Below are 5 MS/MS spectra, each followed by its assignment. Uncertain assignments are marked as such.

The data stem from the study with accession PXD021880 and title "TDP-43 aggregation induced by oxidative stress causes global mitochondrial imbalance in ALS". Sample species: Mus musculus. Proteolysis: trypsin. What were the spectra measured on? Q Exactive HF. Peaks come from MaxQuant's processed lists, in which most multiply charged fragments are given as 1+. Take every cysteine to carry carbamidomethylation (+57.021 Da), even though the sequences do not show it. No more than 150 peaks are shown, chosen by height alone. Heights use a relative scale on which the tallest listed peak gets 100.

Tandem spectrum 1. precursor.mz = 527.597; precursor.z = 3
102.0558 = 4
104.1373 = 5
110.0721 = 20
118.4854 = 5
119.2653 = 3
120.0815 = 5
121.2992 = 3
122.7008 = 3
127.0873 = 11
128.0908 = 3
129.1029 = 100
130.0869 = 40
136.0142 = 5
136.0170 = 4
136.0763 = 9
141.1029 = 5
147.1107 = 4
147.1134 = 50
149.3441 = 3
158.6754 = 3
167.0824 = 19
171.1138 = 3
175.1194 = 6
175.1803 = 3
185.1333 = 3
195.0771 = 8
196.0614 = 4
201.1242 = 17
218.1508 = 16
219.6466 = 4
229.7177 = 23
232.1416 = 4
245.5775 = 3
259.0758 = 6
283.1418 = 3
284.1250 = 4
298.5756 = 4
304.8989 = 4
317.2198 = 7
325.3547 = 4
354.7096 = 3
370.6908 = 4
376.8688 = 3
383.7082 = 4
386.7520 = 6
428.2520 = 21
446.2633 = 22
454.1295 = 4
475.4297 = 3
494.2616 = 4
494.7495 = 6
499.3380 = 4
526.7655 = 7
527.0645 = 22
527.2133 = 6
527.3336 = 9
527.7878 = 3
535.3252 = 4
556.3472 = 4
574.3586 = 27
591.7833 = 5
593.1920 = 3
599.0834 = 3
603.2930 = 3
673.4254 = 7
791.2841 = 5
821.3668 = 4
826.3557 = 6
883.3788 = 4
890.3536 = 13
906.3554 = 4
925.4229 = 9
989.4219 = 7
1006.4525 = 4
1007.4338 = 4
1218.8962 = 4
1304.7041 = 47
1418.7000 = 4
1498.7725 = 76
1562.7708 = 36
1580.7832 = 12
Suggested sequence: EM[Oxidation]TCRDVVKEVAK
Est. probability: 0.99
Modifications: oxidation on M2; Elemental formula: C64H113N19O23S2; Explained intensity: 48%; Protein's organism: Mus musculus; Precursor neutral mass: 1579.769 Da
Fragment annotation:
102.0558: a(1)
129.1029: y(1)-H2O
130.0869: y(1)-NH3
147.1134: y(1)
201.1242: y(2)-NH3
218.1508: y(2)
259.0758: b(2)-H2O
317.2198: y(3)
386.7520: y(7)(2+)
428.2520: y(4)-H2O
446.2633: y(4)
556.3472: y(5)-H2O
574.3586: y(5)
673.4254: y(6)
791.2841: b(6)-H2O
890.3536: b(7)-H2O
989.4219: b(8)-H2O
1007.4338: b(8)
1304.7041: y(11)
1580.7832: prec

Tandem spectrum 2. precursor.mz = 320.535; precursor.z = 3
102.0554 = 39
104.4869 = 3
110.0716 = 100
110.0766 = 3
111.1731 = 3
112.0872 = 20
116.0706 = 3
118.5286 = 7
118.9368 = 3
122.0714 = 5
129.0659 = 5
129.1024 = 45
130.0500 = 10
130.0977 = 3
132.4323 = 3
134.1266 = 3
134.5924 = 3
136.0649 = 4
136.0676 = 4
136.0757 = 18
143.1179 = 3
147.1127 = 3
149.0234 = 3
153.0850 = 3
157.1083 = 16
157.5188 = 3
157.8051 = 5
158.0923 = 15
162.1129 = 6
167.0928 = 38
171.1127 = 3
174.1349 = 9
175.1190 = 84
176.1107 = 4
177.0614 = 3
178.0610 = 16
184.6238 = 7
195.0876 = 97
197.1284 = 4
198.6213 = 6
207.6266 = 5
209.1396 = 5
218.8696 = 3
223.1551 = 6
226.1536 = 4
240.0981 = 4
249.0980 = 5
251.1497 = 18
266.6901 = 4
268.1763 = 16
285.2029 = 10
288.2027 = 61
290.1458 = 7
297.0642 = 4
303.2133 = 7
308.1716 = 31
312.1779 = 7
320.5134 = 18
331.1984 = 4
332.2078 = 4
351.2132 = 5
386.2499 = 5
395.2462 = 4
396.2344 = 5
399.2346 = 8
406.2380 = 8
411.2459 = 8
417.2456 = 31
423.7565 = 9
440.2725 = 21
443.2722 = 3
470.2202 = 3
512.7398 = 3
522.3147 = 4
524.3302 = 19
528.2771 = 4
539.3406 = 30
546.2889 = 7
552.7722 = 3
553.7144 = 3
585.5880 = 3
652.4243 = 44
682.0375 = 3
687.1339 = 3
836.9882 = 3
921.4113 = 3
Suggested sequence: LGHLVHRK
Est. probability: 0.99
Modifications: none; Elemental formula: C43H74N16O9; Explained intensity: 31%; Protein's organism: Mus musculus; Precursor neutral mass: 958.583 Da
Fragment annotation:
110.0716: Imm-H
112.0872: Imm-R-NH3
129.1024: y(1)-H2O
143.1179: a(2)
147.1127: y(1)
171.1127: b(2)
285.2029: y(2)-H2O
303.2133: y(2)
308.1716: b(3)
395.2462: y(6)(2+)
423.7565: y(7)(2+)
440.2725: y(3)
522.3147: y(4)-NH3
539.3406: y(4)
652.4243: y(5)

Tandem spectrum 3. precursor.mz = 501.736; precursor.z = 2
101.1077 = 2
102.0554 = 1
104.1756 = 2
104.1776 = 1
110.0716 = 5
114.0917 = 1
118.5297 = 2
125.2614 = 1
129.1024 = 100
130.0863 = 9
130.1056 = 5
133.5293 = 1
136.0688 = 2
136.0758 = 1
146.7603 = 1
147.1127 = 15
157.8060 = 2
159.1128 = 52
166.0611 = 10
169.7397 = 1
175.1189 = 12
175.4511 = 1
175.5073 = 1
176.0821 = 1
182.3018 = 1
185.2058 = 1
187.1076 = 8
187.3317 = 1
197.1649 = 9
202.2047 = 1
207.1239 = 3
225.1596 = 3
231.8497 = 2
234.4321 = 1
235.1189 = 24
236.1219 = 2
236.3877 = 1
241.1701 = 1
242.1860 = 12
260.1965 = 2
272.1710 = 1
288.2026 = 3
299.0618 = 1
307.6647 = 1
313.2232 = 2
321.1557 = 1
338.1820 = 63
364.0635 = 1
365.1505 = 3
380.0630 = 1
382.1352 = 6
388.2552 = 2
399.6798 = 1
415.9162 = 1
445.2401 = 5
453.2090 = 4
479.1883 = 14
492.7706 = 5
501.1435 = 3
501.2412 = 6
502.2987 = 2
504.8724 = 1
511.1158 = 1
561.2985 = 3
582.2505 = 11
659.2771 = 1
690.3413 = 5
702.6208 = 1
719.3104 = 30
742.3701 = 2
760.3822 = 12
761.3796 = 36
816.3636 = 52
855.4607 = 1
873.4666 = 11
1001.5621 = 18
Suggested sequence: SVPHEDYR
Est. probability: 0.99
Modifications: none; Elemental formula: C43H63N13O15; Explained intensity: 47%; Protein's organism: Mus musculus; Precursor neutral mass: 1001.457 Da
Fragment annotation:
102.0554: Imm-E
110.0716: Imm-H
136.0758: Imm-Y
159.1128: a(2)
175.1189: y(1)
187.1076: b(2)
207.1239: int. PH-CO
235.1189: int. PH
236.1219: int. PH iso1
321.1557: y(2)-NH3
338.1820: y(2)
382.1352: int. HED
399.6798: y(6)-H2O(2+)
453.2090: y(3)
479.1883: int. PHED
582.2505: y(4)
719.3104: y(5)
816.3636: y(6)

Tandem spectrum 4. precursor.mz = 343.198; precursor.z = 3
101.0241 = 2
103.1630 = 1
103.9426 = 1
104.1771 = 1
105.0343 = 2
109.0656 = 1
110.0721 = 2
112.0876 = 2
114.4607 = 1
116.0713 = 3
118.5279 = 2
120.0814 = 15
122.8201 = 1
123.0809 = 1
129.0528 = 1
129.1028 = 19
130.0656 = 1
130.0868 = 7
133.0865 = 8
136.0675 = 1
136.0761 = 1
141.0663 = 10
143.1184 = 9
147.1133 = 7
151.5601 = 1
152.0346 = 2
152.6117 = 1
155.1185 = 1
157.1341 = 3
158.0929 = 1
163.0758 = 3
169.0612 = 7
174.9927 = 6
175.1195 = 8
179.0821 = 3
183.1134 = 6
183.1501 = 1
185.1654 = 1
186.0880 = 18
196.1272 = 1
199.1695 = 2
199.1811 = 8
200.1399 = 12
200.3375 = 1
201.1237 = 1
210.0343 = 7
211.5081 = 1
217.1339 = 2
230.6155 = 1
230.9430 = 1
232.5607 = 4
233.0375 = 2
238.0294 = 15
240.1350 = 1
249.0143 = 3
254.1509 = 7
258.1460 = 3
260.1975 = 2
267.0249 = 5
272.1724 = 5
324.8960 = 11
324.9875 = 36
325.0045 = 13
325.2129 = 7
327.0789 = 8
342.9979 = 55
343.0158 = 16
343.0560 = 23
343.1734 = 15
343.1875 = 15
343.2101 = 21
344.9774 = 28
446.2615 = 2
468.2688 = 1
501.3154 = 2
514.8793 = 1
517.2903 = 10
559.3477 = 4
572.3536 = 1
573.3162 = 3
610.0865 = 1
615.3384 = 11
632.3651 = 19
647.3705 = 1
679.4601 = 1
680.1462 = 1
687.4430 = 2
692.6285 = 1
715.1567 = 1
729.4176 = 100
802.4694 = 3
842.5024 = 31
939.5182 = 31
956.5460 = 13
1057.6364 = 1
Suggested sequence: ANLPFGRPR
Est. probability: 0.99
Modifications: none; Elemental formula: C46H74N16O11; Explained intensity: 36%; Protein's organism: Mus musculus; Precursor neutral mass: 1026.572 Da
Fragment annotation:
112.0876: Imm-R-NH3
120.0814: Imm-F
158.0929: a(2)
169.0612: b(2)-NH3
175.1195: y(1)
186.0880: b(2)
272.1724: y(2)
468.2688: y(4)-NH3
615.3384: y(5)-NH3
632.3651: y(5)
729.4176: y(6)
842.5024: y(7)
939.5182: y(8)-NH3
956.5460: y(8)

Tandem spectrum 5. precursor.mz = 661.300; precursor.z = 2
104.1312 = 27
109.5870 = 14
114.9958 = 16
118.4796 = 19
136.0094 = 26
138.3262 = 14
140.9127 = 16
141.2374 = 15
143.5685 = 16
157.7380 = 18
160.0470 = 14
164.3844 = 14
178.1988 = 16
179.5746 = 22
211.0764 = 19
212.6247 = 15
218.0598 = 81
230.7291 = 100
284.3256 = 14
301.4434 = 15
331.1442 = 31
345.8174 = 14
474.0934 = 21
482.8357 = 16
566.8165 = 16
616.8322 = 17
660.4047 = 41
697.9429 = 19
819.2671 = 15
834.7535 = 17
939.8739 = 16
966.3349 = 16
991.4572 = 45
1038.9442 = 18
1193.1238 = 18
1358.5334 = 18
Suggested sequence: CGLPAETEWMK
Est. probability: 0.60
Precursor neutral mass: 1320.585 Da
Fragment annotation:
218.0598: b(2)
331.1442: b(3)
991.4572: y(8)